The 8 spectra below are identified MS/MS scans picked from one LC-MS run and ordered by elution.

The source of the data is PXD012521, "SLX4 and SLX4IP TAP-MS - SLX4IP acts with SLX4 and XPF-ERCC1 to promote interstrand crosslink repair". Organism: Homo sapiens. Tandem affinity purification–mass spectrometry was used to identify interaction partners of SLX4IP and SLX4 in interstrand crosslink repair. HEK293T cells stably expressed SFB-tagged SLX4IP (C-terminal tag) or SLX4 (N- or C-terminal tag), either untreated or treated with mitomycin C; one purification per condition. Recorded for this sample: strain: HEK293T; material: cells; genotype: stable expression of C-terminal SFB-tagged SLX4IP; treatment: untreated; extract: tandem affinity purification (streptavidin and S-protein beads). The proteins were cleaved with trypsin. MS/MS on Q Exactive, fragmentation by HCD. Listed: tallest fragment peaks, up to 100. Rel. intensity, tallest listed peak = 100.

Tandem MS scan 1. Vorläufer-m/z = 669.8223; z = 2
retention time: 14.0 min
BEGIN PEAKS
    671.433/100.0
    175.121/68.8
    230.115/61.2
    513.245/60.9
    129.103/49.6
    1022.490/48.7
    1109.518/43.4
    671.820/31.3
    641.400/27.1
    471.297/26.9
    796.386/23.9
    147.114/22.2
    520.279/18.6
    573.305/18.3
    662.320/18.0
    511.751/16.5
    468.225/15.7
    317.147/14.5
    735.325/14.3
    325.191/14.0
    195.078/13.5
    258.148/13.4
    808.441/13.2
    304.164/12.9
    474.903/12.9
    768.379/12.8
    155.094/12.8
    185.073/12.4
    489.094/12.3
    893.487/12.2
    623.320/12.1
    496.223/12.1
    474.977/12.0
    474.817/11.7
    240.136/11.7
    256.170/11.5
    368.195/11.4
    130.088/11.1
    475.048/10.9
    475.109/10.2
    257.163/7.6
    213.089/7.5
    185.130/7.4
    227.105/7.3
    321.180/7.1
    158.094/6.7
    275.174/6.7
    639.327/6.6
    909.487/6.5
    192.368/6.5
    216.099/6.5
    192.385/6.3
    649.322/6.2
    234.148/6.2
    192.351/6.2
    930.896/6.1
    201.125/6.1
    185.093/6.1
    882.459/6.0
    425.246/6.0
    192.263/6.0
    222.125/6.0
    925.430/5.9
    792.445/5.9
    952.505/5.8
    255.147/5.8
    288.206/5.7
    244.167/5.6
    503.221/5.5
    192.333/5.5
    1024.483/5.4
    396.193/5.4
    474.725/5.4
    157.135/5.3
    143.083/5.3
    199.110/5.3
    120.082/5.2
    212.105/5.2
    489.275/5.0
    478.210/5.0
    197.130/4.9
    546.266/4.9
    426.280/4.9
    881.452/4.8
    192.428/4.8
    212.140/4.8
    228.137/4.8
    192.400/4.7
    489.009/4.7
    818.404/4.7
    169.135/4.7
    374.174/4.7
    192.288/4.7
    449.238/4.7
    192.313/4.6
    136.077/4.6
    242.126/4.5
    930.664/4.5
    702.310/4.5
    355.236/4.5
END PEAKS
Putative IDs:
1) TQSPEFEAQSSK: 99%
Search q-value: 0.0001
Ion assignments:
Imm-F 120.082
y1-H2O 129.103
y1-NH3 130.088
y1 147.114
b2-H2O 212.105
b2-NH3 213.089
b2 230.115
y2 234.148
b3 317.147
y3 321.180
PEF internal 374.174
b4-H2O 396.193
y4 449.238
PEFE internal 503.221
y9^2 511.751
y5 520.279
y10-H2O^2 546.266
y6 649.322
y7 796.386
y8 925.430
y9 1022.490
y10 1109.518

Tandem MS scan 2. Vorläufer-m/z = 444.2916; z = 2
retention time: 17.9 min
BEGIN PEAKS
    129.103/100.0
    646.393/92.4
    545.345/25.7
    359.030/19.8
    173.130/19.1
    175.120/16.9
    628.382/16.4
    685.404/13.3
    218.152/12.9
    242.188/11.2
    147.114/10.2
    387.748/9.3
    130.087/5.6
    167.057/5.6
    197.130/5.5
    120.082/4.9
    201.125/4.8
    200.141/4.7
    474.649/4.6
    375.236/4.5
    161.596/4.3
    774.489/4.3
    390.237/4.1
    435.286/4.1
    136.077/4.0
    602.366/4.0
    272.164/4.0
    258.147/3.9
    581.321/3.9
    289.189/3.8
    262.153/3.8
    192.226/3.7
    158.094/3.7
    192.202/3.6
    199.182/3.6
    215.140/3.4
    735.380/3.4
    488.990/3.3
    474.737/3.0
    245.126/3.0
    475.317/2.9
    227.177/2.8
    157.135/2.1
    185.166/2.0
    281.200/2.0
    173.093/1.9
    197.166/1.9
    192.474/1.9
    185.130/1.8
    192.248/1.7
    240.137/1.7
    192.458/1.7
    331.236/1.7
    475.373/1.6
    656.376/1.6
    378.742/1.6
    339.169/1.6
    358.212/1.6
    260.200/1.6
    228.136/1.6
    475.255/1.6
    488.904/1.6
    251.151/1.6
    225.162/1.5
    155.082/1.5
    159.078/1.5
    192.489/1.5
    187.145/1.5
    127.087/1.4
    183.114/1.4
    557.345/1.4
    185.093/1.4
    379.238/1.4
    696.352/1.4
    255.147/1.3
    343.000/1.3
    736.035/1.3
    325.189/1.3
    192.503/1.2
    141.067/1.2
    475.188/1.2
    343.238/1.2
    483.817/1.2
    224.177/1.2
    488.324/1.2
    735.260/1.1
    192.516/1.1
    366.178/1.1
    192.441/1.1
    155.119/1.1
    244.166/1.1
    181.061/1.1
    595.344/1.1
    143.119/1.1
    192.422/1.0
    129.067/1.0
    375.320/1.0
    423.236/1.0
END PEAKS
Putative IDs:
1) LKTGLLSR: 99%
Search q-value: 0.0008
Ion assignments:
y1-NH3 158.094
y1 175.120
b2-H2O 224.177
b2-NH3 225.162
b2 242.188
y2-NH3 245.126
y2 262.153
TGL internal 272.164
b3 343.238
y3-NH3 358.212
y3 375.236
y7-H2O^2 378.742
y7-NH3^2 379.238
y7^2 387.748
precursor-H2O^2 435.286
y4 488.324
y5 545.345
y6-H2O 628.382
y6 646.393
y7 774.489

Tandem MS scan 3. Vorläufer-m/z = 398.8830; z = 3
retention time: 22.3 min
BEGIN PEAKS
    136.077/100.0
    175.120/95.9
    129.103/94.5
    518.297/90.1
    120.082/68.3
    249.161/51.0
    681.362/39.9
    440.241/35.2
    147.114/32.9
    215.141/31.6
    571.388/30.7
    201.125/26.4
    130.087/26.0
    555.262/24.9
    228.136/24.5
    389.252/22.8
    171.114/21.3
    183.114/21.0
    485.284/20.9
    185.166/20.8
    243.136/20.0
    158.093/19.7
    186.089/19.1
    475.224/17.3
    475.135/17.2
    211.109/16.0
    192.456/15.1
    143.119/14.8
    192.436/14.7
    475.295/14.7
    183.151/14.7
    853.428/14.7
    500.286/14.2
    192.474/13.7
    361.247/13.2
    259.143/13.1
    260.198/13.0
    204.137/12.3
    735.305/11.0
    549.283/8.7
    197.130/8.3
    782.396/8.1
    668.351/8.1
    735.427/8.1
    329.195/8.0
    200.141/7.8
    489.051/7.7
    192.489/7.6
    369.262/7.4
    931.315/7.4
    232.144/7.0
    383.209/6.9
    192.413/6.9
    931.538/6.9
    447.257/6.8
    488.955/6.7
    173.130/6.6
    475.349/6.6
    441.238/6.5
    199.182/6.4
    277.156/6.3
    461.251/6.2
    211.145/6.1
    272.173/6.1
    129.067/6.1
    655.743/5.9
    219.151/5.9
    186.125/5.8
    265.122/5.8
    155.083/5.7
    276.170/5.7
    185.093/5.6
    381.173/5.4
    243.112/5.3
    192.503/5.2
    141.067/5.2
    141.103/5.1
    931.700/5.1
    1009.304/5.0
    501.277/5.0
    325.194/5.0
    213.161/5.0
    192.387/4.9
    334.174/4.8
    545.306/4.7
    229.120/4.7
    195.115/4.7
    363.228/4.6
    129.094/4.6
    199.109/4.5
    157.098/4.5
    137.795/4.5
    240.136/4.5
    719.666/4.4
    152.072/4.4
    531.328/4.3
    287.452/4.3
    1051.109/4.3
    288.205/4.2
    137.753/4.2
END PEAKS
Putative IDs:
1) IEVANLDGAHR: 99%
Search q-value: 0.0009
Ion assignments:
y1-NH3 158.093
y1 175.120
a2 215.141
b2 243.136
y3 383.209
y4 440.241
y5 555.262
y6 668.351
y7 782.396
y8 853.428

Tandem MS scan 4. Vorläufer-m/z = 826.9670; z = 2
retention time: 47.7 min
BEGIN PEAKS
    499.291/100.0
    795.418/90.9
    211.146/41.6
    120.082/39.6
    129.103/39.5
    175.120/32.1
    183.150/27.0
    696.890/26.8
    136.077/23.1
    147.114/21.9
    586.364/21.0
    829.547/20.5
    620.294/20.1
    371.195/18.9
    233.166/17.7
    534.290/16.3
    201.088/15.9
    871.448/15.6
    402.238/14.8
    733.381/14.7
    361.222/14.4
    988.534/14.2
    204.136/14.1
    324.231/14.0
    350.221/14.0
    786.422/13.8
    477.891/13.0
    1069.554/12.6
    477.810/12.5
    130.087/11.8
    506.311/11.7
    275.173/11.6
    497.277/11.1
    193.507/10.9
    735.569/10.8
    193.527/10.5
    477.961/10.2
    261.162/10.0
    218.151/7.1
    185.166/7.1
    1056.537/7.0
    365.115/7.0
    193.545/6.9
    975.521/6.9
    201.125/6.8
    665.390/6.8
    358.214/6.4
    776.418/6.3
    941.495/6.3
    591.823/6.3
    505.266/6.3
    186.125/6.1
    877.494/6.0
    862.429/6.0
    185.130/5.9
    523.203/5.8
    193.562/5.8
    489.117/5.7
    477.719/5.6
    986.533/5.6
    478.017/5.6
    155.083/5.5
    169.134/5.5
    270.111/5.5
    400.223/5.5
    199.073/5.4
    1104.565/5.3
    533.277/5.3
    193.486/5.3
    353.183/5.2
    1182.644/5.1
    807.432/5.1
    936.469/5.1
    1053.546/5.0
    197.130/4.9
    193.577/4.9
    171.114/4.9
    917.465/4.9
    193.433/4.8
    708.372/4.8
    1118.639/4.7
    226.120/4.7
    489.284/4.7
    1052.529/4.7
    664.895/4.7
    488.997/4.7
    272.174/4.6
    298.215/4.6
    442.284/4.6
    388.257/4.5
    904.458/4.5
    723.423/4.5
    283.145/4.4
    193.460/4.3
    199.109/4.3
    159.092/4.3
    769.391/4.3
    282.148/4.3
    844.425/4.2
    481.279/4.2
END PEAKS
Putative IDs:
1) LFPLIQAM(ox)HPTLAGK: 99%
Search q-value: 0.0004
Ion assignments:
Imm-F 120.082
y1-H2O 129.103
y1-NH3 130.087
y1 147.114
y2-H2O 186.125
y2 204.136
a2 233.166
b2 261.162
y3 275.173
PLI internal 324.231
b3 358.214
y4 388.257
b9^2 534.290
y6 586.364
y11^2 591.823
y13-CH4SO^2 664.895
y13^2 696.890
y7 723.423
y9-CH4SO 877.494
y9 941.495
y10-NH3 1052.529
y10 1069.554
y11-CH4SO 1118.639
y11 1182.644

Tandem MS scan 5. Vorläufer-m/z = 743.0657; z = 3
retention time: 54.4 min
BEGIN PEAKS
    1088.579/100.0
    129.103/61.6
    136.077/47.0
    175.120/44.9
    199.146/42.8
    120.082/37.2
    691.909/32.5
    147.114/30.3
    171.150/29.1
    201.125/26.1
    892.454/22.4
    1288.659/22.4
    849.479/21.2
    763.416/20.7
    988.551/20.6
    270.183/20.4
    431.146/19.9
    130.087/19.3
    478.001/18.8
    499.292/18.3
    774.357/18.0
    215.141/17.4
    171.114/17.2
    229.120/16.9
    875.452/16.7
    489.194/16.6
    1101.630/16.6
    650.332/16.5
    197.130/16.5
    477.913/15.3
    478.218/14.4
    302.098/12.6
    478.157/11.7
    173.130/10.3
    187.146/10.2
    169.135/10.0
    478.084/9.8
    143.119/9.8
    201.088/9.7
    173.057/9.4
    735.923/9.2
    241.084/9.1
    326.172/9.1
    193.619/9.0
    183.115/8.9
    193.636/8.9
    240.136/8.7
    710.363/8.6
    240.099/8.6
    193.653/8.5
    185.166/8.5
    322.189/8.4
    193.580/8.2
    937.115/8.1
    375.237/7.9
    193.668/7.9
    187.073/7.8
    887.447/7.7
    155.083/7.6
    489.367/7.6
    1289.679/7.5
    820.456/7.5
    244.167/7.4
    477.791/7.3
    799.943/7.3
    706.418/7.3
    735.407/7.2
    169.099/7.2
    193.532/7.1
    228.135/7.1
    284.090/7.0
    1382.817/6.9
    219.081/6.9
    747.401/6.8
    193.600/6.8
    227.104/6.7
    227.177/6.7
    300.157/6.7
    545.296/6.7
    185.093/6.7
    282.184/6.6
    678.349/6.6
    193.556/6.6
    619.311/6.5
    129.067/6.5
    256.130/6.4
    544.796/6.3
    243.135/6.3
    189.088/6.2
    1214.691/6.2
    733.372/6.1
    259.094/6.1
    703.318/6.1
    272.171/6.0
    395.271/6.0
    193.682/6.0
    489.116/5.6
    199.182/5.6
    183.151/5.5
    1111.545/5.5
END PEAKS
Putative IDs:
1) DGEEVVESPALLLQKEDTVR: 90%
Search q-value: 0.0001
Ion assignments:
b2 173.057
y1 175.120
b3-H2O 284.090
b3 302.098
y3 375.237
b4 431.146
y5 619.311
y12^2 691.909
y13^2 735.407
y6 747.401
y14^2 799.943
y15^2 849.479
y7 875.452
y8 988.551
y9 1101.630
y10 1214.691
y12 1382.817

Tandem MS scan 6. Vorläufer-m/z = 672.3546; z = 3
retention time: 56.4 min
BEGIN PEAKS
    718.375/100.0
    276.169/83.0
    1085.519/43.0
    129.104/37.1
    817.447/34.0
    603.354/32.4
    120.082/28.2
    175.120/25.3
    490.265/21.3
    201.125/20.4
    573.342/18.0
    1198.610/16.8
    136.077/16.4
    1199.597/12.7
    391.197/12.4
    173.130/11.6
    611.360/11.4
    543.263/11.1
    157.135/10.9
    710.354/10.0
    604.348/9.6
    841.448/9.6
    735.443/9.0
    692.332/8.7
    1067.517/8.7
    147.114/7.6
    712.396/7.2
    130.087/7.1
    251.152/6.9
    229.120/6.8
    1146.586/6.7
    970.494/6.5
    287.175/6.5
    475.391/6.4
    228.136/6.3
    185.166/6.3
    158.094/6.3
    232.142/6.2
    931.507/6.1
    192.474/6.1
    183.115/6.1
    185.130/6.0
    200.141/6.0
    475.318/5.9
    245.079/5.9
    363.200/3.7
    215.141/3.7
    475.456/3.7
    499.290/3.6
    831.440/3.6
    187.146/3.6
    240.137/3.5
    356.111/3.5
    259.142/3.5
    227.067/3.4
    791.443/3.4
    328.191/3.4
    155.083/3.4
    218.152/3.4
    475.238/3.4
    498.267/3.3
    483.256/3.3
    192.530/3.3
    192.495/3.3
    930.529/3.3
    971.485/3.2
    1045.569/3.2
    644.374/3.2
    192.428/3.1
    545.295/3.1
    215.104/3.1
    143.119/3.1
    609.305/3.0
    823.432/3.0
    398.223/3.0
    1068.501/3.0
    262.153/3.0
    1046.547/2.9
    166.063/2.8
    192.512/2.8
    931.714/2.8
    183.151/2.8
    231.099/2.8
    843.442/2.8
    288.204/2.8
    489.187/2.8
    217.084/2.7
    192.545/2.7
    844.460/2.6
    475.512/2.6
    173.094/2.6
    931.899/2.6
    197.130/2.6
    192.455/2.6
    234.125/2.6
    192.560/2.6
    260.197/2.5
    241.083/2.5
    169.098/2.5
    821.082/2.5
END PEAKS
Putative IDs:
1) KPGTNLTEEDLVDIVDTR: 99%
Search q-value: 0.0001
Ion assignments:
PG internal 155.083
y1-NH3 158.094
y1 175.120
LT-CO internal 187.146
LT-H2O internal 197.130
NL-CO internal 200.141
DL-CO internal 201.125
VD internal 215.104
LT internal 215.141
DT internal 217.084
ED-H2O internal 227.067
NL internal 228.136
DL internal 229.120
TE internal 231.099
ED internal 245.079
y2-NH3 259.142
y2 276.169
DLV internal 328.191
y3 391.197
y4 490.265
b5 498.267
b10^2 543.263
y5 603.354
b6 611.360
b7 712.396
y6 718.375
y7 817.447
b8-H2O 823.432
b8 841.448
y8 930.529
b9 970.494
y9 1045.569
b10-H2O 1067.517
b10-NH3 1068.501
b10 1085.519
b11 1198.610

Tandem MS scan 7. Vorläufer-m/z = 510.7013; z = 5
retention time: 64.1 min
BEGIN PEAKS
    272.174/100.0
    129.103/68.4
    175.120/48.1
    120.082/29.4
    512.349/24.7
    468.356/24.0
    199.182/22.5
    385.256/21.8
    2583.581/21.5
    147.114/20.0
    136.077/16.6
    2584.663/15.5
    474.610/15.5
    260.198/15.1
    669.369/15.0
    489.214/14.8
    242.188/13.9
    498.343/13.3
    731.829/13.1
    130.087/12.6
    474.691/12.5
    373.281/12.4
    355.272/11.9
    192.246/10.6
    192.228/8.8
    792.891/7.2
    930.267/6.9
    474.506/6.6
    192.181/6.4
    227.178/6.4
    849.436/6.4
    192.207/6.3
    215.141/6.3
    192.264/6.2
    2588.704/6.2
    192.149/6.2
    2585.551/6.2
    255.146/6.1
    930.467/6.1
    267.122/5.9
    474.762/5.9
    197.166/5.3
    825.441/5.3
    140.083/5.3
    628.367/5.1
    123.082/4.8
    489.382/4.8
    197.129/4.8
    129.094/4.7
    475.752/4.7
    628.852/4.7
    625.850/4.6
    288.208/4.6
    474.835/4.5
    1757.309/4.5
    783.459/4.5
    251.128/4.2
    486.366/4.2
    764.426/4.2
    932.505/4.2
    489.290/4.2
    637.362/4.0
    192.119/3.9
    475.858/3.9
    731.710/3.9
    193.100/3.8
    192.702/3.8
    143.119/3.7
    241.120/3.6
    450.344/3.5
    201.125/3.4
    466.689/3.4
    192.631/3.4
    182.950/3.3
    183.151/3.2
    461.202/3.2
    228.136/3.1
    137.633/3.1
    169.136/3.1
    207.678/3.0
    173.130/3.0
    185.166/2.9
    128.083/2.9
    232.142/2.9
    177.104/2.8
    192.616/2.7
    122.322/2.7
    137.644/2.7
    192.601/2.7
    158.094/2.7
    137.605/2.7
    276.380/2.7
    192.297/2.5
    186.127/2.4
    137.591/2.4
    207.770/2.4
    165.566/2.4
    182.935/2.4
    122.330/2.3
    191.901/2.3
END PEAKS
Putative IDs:
1) ILKLPSFELLHKEM(ox)LGGEIIPR: 90%
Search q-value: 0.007
Ion assignments:
Imm-F 120.082
y1-NH3 158.094
b3-H2O^2 169.136
y1 175.120
a2 199.182
b2 227.178
LGG internal 228.136
y2-NH3 255.146
y2 272.174
b3 355.272
y3 385.256
b4-H2O 450.344
b4 468.356
y4 498.343

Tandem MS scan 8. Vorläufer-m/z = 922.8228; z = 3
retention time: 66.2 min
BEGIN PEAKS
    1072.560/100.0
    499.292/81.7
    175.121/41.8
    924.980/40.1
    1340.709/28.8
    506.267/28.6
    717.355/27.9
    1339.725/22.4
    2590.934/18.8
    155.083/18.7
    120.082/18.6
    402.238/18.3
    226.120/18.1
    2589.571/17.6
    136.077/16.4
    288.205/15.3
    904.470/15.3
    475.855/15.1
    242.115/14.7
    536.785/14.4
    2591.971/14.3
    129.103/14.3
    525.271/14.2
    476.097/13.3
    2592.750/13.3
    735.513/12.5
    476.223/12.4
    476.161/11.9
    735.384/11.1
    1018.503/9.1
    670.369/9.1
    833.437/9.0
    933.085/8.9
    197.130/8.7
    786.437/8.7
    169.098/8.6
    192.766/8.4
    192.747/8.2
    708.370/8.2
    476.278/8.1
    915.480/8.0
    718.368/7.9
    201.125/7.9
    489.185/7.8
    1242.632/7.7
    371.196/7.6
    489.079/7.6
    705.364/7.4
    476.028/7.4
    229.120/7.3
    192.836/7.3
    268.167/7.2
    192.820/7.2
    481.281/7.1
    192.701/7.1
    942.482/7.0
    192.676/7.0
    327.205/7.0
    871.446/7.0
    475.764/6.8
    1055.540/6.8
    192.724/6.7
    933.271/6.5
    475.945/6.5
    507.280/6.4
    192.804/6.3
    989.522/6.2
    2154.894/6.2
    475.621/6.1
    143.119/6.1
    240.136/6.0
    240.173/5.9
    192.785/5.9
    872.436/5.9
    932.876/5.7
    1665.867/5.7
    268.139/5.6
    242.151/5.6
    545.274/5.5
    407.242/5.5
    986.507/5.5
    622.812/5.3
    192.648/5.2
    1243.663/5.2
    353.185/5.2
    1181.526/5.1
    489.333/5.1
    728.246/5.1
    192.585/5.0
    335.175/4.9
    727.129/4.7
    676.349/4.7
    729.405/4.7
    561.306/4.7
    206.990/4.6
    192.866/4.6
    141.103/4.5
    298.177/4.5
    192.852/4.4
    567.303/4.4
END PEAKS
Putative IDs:
1) SPGSIFQPQLADVSPGLPAAQAQPSFR: 90%
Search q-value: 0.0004
Ion assignments:
Imm-F 120.082
y1 175.121
PAA internal 240.136
b3 242.115
PGL internal 268.167
y6^2 353.185
y4 506.267
PQLAD internal 525.271
y10^2 536.785
y13^2 670.369
y6 705.364
b7 717.355
y7 833.437
y8 904.470
b9 942.482
b10 1055.540
y10 1072.560
y13 1339.725
b13 1340.709